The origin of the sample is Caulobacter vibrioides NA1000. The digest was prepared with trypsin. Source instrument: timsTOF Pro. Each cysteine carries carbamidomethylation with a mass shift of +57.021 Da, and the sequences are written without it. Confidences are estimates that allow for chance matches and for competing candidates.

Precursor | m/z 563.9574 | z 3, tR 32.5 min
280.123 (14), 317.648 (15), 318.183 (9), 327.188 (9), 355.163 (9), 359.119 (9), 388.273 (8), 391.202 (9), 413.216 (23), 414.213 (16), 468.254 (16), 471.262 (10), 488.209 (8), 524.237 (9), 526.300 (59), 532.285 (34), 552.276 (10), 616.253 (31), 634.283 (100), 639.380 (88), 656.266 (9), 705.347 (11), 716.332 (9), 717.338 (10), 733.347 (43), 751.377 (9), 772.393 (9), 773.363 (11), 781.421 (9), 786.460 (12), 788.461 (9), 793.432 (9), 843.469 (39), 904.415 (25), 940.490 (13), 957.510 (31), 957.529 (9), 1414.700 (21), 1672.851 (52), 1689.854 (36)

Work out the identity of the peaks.
b5++: 317.648
GFL internal: 318.183
DNE internal: 359.119
b3: 391.202
y3: 413.216
b4-NH3: 488.209
y4: 526.300
b5: 634.283
y5: 639.380
b6-NH3: 716.332
b6: 733.347
b13++: 772.393
y6: 786.460
y7: 843.469
b8: 904.415
y8-NH3: 940.490
y8: 957.510
b12: 1414.700
prec: 1689.854

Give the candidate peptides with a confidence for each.
KFDNEVNGFLLHEK
Estimated confidence: 0.99

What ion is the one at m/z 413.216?
You are looking at y3 at m/z 413.216, which corresponds to the last 3 residues (HEK), charge 1+.

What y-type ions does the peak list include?
y3, y4, y5, y6, y7 and y8.

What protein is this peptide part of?
FtsZ-localized protein A (fzlA, A0A0H3CDY2), residues 107 to 120.

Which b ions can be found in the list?
b3, b5, b6, b8, b12 and b13.